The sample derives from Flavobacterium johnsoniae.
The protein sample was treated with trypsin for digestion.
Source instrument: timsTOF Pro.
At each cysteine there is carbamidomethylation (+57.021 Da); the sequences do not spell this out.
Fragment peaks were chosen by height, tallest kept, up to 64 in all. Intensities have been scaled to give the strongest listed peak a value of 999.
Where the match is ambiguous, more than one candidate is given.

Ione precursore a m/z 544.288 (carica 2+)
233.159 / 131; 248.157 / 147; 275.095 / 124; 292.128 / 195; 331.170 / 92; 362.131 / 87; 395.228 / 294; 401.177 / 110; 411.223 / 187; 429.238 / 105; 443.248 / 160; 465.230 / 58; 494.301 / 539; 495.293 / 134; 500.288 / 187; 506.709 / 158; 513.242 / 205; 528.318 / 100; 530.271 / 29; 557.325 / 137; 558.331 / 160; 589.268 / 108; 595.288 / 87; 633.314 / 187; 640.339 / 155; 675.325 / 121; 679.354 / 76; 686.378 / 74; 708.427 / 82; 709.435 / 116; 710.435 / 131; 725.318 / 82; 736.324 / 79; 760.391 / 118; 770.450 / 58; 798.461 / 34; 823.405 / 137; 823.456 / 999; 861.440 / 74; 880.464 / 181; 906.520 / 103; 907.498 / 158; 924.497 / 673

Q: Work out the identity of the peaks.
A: y2 248.157 | y3 395.228 | y4 494.301 | y6 708.427 | y7 823.456 | y8 924.497 | b3-H2O 362.131 | b6-H2O 675.325

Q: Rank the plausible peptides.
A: YTDLTVFTK
Posterior probability: 0.99

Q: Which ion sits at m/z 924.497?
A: The m/z 924.497 peak is y8, meaning the last 8 residues (TDLTVFTK), charge 1+.

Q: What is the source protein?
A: TonB-linked outer membrane protein, SusC/RagA family (SAMN05444388_11091, A0A1M5SQC9), residues 1104 to 1112.

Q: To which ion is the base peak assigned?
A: The signal at m/z 823.456 is annotated y7: the last 7 residues (DLTVFTK), charge 1+.